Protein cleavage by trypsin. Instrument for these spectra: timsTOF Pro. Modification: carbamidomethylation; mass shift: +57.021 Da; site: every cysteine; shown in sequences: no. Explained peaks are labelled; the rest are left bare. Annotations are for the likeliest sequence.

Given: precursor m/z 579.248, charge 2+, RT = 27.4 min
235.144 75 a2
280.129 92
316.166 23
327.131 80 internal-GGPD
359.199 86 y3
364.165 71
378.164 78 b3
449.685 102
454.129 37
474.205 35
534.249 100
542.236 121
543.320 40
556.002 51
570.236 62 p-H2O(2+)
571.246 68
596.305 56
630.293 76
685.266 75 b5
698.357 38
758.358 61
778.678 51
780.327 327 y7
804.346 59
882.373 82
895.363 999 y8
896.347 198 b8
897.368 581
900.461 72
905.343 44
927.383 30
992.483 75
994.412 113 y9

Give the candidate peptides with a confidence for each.
YVDCFGGPDK, probability 0.99

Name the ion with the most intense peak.
The signal at m/z 895.363 is annotated y8: the last 8 residues (DCFGGPDK), charge 1+.

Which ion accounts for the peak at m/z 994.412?
Identity of m/z 994.412: y9 - the last 9 residues (VDCFGGPDK), charge 1+.

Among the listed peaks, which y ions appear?
y3, y7, y8 and y9.